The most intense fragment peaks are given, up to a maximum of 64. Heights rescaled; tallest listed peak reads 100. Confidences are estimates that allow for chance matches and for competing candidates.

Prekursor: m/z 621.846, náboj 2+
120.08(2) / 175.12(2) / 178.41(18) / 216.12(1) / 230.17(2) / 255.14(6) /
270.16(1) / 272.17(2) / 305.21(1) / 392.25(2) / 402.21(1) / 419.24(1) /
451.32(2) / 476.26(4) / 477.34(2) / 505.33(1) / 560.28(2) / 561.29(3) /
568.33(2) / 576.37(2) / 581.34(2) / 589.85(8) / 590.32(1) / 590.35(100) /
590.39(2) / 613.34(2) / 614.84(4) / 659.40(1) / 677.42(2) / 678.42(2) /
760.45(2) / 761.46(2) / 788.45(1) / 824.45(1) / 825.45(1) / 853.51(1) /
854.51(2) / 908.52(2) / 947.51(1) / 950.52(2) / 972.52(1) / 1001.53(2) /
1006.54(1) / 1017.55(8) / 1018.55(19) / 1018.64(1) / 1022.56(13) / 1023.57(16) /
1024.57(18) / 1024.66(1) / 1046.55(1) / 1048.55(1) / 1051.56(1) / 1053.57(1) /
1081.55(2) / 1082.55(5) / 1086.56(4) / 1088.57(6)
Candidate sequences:
#1 [+304.2071]-SLATM[+15.9949]FPR (0.90)
Mods: a TMTpro tag on the N-terminus and oxidation on M5 | Formula: C49[13C]7H92N12[15N]2O15S | Theoretical neutral mass: 1241.6763 Da | Bonds covered: 7 of 7 | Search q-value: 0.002 | Protein's organism: Homo sapiens | Observed mass: 1241.677 Da | Specificity: one end was not made by the enzyme
Peak labels:
120.08(2) = Imm-F / 175.12(2) = y1 / 178.41(18) = none / 216.12(1) = none / 230.17(2) = none / 255.14(6) = y2-NH3 /
270.16(1) = none / 272.17(2) = y2 / 305.21(1) = tag ion / 392.25(2) = b1 / 402.21(1) = y3-NH3 / 419.24(1) = y3 /
451.32(2) = none / 476.26(4) = none / 477.34(2) = a2 / 505.33(1) = b2 / 560.28(2) = none / 561.29(3) = none /
568.33(2) = none / 576.37(2) = b3 / 581.34(2) = none / 589.85(8) = precursor-CH4SO++ / 590.32(1) = none / 590.35(100) = none /
590.39(2) = none / 613.34(2) = none / 614.84(4) = none / 659.40(1) = b4-H2O / 677.42(2) = b4 / 678.42(2) = none /
760.45(2) = b5-CH4SO / 761.46(2) = none / 788.45(1) = none / 824.45(1) = b5 / 825.45(1) = b5 isotope / 853.51(1) = none /
854.51(2) = none / 908.52(2) = none / 947.51(1) = none / 950.52(2) = none / 972.52(1) = none / 1001.53(2) = none /
1006.54(1) = none / 1017.55(8) = none / 1018.55(19) = none / 1018.64(1) = none / 1022.56(13) = none / 1023.57(16) = none /
1024.57(18) = none / 1024.66(1) = none / 1046.55(1) = none / 1048.55(1) = none / 1051.56(1) = none / 1053.57(1) = none /
1081.55(2) = none / 1082.55(5) = none / 1086.56(4) = none / 1088.57(6) = none

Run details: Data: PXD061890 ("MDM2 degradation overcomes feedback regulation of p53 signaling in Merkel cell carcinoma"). Sample source (organism): Homo sapiens. The enzyme used for digestion was trypsin. The measurements used Orbitrap Fusion Lumos as the mass spectrometer and HCD for fragmentation.